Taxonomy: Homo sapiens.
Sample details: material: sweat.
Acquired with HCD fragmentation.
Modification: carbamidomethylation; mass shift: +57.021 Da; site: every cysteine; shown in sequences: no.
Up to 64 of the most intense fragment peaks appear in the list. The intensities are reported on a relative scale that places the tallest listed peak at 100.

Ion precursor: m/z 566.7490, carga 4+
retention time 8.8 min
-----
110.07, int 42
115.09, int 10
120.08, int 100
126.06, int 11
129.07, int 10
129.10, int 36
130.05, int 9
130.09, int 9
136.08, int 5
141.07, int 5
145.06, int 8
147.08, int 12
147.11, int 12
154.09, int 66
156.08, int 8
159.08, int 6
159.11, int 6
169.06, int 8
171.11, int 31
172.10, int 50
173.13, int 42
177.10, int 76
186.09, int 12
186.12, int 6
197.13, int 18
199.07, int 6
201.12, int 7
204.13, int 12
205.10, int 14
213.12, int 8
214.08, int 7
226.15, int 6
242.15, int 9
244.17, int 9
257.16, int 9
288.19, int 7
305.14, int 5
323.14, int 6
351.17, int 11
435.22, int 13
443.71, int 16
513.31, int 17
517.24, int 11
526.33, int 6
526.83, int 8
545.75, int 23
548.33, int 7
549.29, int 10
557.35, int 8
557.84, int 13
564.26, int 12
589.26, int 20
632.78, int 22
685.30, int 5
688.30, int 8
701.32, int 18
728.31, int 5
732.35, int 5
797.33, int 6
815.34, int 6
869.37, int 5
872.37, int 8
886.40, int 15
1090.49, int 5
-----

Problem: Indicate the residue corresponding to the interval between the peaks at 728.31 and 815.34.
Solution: Gap of 87.03 observed, consistent with residue mass 87.03 for serine (S).

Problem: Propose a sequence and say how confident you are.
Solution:
1) GFGQHGSGSGQSSGFGQHESGSGK [99%]

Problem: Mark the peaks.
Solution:
- 120.08: Imm-F
- 177.10: a2
- 110.07: Imm-H
- 129.10: y1-18
- 545.75: y11^2
- 632.78: y13^2
- 589.26: y12^2
- 701.32: y7
- 443.71: y9^2
- 886.40: y9
- 205.10: b2
- 435.22: y5
- 147.11: y1
- 186.09: int GQ
- 564.26: y6
- 204.13: y2
- 517.24: y10^2
- 351.17: y7^2
- 130.09: y1-17
- 688.30: y14-17^2
- 145.06: int GS
- 872.37: b10
- 815.34: b9
- 186.12: y2-18
- 1090.49: y11
- 728.31: b8
- 869.37: y19^2

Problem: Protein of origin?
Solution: Filaggrin-2 (FLG2, Q5D862), residues 960 to 983.

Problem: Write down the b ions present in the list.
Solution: b2, b8, b9 and b10.

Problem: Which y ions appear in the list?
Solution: y1, y2, y5, y6, y7, y9, y10, y11, y12, y13 and y19.

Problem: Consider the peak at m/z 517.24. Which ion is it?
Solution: m/z 517.24, ion y10^2, the last 10 residues (FGQHESGSGK), charge 2+.